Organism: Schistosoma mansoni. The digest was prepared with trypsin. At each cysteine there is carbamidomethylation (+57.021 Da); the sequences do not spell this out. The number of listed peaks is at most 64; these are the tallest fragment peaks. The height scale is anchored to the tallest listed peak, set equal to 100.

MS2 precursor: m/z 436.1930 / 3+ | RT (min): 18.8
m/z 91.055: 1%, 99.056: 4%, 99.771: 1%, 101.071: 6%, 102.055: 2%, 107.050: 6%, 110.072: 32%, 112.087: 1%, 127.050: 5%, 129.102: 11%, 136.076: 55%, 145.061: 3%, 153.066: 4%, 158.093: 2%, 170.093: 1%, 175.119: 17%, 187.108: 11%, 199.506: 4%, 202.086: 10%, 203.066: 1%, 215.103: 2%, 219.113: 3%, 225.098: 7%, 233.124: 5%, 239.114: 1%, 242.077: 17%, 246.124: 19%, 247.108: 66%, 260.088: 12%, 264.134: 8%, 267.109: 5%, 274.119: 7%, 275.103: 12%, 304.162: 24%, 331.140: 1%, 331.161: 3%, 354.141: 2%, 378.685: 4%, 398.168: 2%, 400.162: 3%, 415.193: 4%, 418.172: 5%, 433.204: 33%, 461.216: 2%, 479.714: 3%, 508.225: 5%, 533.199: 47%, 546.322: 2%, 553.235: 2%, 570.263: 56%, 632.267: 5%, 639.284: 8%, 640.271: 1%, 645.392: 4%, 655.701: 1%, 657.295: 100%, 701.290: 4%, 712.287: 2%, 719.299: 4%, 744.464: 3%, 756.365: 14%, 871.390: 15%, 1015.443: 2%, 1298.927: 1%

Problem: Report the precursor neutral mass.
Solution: First m/z − 1.00728, then × 3: 1305.557 Da.

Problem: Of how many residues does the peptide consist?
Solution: 11 residues.

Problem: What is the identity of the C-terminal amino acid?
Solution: R = arginine.

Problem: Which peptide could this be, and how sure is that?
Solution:
#1 QYGSDVSHEER (confidence 99%)

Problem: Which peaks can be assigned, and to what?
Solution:
- 657.295: y5+
- 570.263: y4+
- 136.076: Imm-Y
- 533.199: b5-H2O+
- 433.204: y3+
- 110.072: Imm-H
- 304.162: y2+
- 175.119: y1+
- 242.077: int. GSD-H2O
- 871.390: y7+
- 756.365: y6+
- 260.088: int. GSD
- 275.103: b2-NH3+
- 187.108: int. VS
- 639.284: y5-H2O+
- 264.134: a2+
- 225.098: int. SH
- 274.119: b2-H2O+
- 101.071: a1+
- 632.267: b6-H2O+
- 508.225: y9++
- 267.109: int. HE
- 127.050: int. GS-H2O
- 418.172: b4-H2O+
- 719.299: b7-H2O+
- 415.193: y3-H2O+
- 378.685: y6++
- 145.061: int. GS
- 479.714: y8++
- 354.141: int. SHE
- 158.093: y1-NH3+
- 215.103: int. DV
- 102.055: Imm-E
- 1015.443: y9+
- 553.235: y4-NH3+
- 331.140: b3-H2O+
- 640.271: y5-NH3+
- 112.087: Imm-R-NH3
- 203.066: int. SD
- 239.114: int. HE-CO

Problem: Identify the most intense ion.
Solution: The peak at m/z 657.295 belongs to y5+, i.e. the last 5 residues (SHEER), charge 1+.

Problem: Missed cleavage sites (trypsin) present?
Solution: Zero missed sites.